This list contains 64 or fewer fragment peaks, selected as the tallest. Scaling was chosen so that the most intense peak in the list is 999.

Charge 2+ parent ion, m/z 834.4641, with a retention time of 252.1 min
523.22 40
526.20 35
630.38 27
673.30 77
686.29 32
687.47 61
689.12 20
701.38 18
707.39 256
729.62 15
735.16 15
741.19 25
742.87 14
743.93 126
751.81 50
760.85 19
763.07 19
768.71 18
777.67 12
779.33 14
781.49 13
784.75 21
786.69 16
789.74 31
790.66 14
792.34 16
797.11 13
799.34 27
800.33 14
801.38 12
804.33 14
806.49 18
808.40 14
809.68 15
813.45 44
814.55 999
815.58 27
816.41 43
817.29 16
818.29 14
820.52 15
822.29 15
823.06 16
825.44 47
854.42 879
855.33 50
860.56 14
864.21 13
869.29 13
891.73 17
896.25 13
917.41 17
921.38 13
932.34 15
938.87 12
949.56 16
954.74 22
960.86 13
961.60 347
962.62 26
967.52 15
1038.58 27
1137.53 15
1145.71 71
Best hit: (+229.16)-STIVAIFPSPMLY, 99%
Mods: a TMT 6/10/11-plex tag on the N-terminus
Elemental formula: C77[13C]4H127N14[15N]O20S
Theoretical neutral mass: 1666.9207 Da
Precursor error: -4.2 ppm
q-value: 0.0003
Measured neutral mass: 1666.914 Da
Peptide ends: one end was not made by the enzyme
Residues the ladder does not order: S1-V4, A5-I6, P8-S9, P10-Y13
Peak assignments: y4 (523.22) | b4 (630.38) | y6 (707.39) | b6 (814.55) | b6 13C (815.58) | parent-H2O^2+ (825.44) | y7 (854.42) | y7 13C (855.33) | b7 (961.60) | b7 13C (962.62) | y9 (1038.58) | b9 (1145.71)

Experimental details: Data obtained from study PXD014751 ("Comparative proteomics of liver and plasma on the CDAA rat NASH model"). The sample comes from Rattus norvegicus. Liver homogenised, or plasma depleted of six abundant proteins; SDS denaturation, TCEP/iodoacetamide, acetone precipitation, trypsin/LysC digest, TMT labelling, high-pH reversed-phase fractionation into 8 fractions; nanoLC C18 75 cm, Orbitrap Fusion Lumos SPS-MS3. Sample details: strain: Han Wistar (RjHan:WI); time: 12 weeks on diet; diet: CDAA and CSAA animals mixed in one TMT plex. Cleavage enzyme: trypsin. Mass spectrometer Orbitrap Fusion Lumos, fragmentation CID. Fragment tolerance: 0.5 m/z.